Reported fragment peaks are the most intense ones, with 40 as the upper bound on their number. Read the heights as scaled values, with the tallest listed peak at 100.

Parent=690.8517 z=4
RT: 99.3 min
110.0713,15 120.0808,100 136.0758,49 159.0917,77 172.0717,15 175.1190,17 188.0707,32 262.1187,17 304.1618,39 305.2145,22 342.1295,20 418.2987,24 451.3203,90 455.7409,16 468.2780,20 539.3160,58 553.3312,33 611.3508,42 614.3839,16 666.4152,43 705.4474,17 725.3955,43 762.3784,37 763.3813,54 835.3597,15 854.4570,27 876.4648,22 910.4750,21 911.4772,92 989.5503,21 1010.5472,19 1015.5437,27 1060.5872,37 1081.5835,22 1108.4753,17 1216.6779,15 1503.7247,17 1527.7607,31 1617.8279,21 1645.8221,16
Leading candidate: (+304.21)-TFIFSDLEYMGQSPGFYK(+304.21) + a sodium ion in place of a proton (+21.982 Da) (site open), 0.40; alternatively other, 0.60
Measured neutral mass: 2759.378 Da
Peak labels:
- imm F, 120.0808
- imm Y, 136.0758
- intact tag, 305.2145
- y1, 451.3203
- b2, 553.3312
- y2, 614.3839
- b3, 666.4152
- b6, 1015.5437

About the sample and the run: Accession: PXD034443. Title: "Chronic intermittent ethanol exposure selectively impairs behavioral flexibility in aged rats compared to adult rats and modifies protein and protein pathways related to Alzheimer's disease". Sample species: Rattus norvegicus. Digested with trypsin. Mass spectrometer: Q Exactive HF.